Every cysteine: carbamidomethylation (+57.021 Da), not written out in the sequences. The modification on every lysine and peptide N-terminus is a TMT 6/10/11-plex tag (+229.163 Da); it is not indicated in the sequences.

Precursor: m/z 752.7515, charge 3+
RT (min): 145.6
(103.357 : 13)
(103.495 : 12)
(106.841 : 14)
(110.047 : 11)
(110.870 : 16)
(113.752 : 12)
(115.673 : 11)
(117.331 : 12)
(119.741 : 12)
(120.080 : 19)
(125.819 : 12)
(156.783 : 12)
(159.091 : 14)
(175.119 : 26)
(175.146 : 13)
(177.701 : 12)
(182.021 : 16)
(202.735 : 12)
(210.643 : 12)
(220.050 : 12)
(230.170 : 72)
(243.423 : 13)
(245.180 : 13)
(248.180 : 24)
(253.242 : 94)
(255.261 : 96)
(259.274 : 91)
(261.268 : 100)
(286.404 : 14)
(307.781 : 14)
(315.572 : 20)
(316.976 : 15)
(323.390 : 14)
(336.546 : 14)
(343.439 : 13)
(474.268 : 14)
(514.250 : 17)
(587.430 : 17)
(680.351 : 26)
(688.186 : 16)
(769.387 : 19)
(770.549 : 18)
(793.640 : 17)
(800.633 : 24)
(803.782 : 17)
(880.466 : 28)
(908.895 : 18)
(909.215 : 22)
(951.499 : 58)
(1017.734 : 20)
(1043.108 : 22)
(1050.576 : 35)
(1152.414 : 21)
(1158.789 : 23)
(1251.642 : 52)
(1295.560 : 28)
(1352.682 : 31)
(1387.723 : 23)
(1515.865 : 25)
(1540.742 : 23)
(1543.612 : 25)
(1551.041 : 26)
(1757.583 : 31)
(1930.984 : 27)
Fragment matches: imm(F) at 120.080, imm(W) at 159.091, y1 at 175.119, cleaved tag at 230.170, b1 at 587.430, y5 at 680.351, y7 at 880.466, y8 at 951.499, y9 at 1050.576, y11 at 1251.642, y12 at 1352.682
Best candidate: KETSTNSVASIFAWTR, firm
Formula: C95[13C]8H164N24[15N]2O30
Monoisotopic mass: 2255.2316 Da
Precursor mass error: +0.5 ppm
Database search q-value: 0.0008
Species: Mytilus galloprovincialis
Precursor neutral mass: 2255.233 Da
Residues whose order the peaks leave open: E2-S4, N6-S7, S10-I11, F12-T15

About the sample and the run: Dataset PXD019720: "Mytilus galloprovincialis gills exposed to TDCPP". Species sampled: Mytilus galloprovincialis. Protease: trypsin. Spectra were acquired on LTQ Orbitrap Elite.